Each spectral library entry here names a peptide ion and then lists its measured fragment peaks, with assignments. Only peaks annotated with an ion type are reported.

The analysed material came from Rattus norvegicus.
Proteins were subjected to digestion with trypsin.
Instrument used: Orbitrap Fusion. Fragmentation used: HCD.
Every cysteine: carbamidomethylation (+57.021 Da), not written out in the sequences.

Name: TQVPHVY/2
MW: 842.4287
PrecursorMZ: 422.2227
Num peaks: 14
110.072 197 immonium H
136.076 348 immonium Y
182.080 104 y1
212.104 144 b2-H2O
230.113 999 b2
282.151 153 b5++
329.183 95 b3
334.187 408 VPH internal
418.208 596 y3
433.257 196 VPHV internal
515.260 783 y4
563.298 142 b5
614.328 483 y5
725.359 223 y6-NH3
Probability: 0.98

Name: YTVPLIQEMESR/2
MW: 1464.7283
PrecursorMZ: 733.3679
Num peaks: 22
136.076 113 immonium Y
169.133 71 VP-CO internal
175.119 40 y1
183.149 91 PL-CO internal
197.128 39 VP internal
211.144 161 PL internal
237.123 91 a2
247.107 403 b2-H2O
262.150 69 y2
265.118 128 b2
324.227 42 PLI internal
346.176 140 b3-H2O
522.233 37 y4
543.273 33 y9-NH3++
551.781 513 y9++
601.318 80 y10++
651.276 72 y5
779.335 246 y6
892.419 267 y7
1005.500 130 y8
1102.556 999 y9
1201.618 86 y10
Probability: 0.99

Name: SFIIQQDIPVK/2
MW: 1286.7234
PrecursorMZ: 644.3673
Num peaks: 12
120.081 999 immonium F
147.113 102 y1
207.113 435 a2
235.108 453 b2
343.234 431 y3
348.192 245 b3
414.234 929 y7++
456.319 75 y4
699.405 158 y6
810.434 118 y7-NH3
827.462 297 y7
940.544 400 y8
Probability: 0.99

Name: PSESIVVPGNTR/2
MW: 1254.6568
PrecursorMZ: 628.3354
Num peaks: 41
157.097 124 a2
167.081 81 b2-H2O
175.119 22 y1
185.092 204 b2
199.071 22 SE-H2O internal
217.081 41 SE internal
286.105 19 SES-H2O internal
286.140 21 a3
296.124 215 b3-H2O
300.191 19 SIV internal
304.113 42 SES internal
312.155 19 ESI-H2O internal
314.135 188 b3
330.166 19 ESI internal
373.173 18 a4
383.156 193 b4-H2O
401.166 295 b4
417.199 14 SESI internal
429.232 15 ESIV internal
447.232 23 y4
486.254 123 a5
496.239 194 b5-H2O
514.249 137 b5
527.255 63 y5-NH3
544.283 858 y5
585.321 42 a6
595.307 76 b6-H2O
613.319 159 b6
619.330 24 prec-H2O++
643.351 559 y6
684.394 27 a7
694.379 22 b7-H2O
712.382 54 b7
742.419 999 y7
855.503 248 y8
942.535 368 y9
1053.561 17 y10-H2O
1054.550 15 y10-NH3
1071.577 215 y10
1140.600 30 y11-H2O
1158.609 287 y11
Probability: 0.99